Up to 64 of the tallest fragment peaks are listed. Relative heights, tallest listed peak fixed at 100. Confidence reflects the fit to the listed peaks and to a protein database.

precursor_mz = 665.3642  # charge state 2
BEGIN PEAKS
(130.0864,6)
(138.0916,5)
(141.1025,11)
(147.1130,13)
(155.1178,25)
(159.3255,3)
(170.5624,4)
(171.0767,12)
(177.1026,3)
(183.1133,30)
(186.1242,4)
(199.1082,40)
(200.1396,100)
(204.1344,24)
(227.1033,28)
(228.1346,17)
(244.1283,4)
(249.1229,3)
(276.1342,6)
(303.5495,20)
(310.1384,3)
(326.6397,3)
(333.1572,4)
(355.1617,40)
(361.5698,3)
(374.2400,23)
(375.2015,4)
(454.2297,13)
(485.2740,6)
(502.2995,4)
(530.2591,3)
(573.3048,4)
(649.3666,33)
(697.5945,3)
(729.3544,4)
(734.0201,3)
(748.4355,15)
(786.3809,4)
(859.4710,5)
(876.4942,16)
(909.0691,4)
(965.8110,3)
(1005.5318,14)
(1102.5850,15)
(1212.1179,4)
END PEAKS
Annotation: y1-NH3 (130.0864) | y1 (147.1130) | y2-H2O (186.1242) | internal PE-CO (199.1082) | a2 (200.1396) | y2 (204.1344) | internal PE (227.1033) | b2 (228.1346) | internal FQ (276.1342) | internal FQG (333.1572) | internal PEQ (355.1617) | y4 (374.2400) | internal QVF (375.2015) | b4 (454.2297) | y5-NH3 (485.2740) | y5 (502.2995) | y6 (649.3666) | internal PEQVFQ (729.3544) | y7 (748.4355) | y8-NH3 (859.4710) | y8 (876.4942) | y9 (1005.5318) | y10 (1102.5850)
Top hit: NLPEQVFQGLGK
Certainty: high
Mods: none
Theoretical neutral mass: 1328.7089 Da
Explained intensity: 74%
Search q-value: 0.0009
Source protein: Insulin-like growth factor-binding protein complex acid labile subunit (IGFALS, A0A3Q2LBE4)
Protein positions: 614-625
Species: Equus caballus
Order not fixed by the main ion series: N1-L2, G9-L10

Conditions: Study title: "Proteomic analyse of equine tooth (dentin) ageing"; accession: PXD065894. The sample was sourced from Equus caballus. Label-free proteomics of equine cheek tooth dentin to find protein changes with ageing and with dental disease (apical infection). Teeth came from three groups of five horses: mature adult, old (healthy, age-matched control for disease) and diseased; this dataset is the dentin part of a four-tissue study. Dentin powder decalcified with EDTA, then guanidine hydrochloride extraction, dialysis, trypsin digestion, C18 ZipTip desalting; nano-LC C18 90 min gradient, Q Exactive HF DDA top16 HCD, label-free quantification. Sample conditions: material: dentin. Cleavage enzyme: trypsin. Instrument of acquisition: Q Exactive HF.